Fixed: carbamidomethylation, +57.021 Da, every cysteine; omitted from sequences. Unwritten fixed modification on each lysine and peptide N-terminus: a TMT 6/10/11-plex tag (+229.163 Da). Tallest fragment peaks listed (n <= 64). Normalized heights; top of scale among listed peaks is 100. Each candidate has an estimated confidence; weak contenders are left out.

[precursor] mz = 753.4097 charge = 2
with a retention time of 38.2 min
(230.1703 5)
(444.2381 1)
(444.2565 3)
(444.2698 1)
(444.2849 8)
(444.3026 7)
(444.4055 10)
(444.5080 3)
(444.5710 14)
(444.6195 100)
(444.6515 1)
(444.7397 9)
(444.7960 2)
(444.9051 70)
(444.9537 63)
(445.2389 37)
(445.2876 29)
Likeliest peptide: SQAQEYGHK (possible)
Neutral mass: 1504.805 Da
Ion assignments:
ion	m/z
tag ion	230.1703

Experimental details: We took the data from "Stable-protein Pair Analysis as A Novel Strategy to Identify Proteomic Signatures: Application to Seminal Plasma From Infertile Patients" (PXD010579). Taxonomy: Homo sapiens. Recorded for this sample: material: seminal plasma. Proteins were proteolysed with trypsin. Fragmentation: HCD; instrument: LTQ Orbitrap Velos.